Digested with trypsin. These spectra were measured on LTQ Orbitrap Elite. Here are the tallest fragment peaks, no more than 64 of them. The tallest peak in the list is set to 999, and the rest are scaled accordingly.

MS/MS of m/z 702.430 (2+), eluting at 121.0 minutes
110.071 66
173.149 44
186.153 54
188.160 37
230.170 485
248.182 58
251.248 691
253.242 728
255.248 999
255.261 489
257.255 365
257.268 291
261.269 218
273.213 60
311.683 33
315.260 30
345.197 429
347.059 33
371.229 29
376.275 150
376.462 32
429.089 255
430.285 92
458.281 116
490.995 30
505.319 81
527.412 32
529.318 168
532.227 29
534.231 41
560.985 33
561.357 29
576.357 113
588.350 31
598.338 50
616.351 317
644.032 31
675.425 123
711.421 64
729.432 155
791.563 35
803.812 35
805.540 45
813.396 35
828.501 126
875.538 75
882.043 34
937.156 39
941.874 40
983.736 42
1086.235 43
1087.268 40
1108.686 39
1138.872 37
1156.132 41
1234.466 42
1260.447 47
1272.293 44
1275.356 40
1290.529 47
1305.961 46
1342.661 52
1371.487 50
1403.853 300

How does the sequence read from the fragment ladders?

Taking the precursor at m/z 702.430 with its charge of 2+, we get a neutral mass of 1402.845 Da.

We read the y series from the C-terminus, starting from water plus a proton (19.018):
y1 376.275: +357.257 = K(+229.16)
y2 505.319: +129.044 = E
y3 576.357: +71.038 = A
y4 675.425: +99.068 = V
y6 875.538: +200.113 = possibly L/I + S, or T + V (order not shown)
Mass difference, last y ion to MH+: 528.31 = possibly L/I + W, after taking off the terminal +229.16 (order not shown)

b fragments, read from the N-terminus, starting with one proton (1.007):
b1 345.197: +344.190 = D with the terminal +229.16
b2 458.281: +113.084 = L/I
b3 529.318: +71.037 = A
b4 616.351: +87.033 = S
b5 729.432: +113.081 = L/I
b6 828.501: +99.069 = V
End of the b ladder to MH+ - H2O: 557.34 = an unassigned stretch

The peptide in the match is (+229.16)-DIASIVAEK(+229.16), at 1402.844 Da by calculation. The mass differences alone cannot distinguish L from I.

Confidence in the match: almost certain
Explained peaks: 230.17: cleaved tag, 345.20: b1+, 371.23: int. ASIV, 376.28: y1+, 430.29: a2+, 458.28: b2+, 505.32: y2+, 529.32: b3+, 576.36: y3+, 598.34: b4-H2O+, 616.35: b4+, 675.43: y4+, 711.42: b5-H2O+, 729.43: b5+, 828.50: b6+, 875.54: y6+, 1403.85: parent+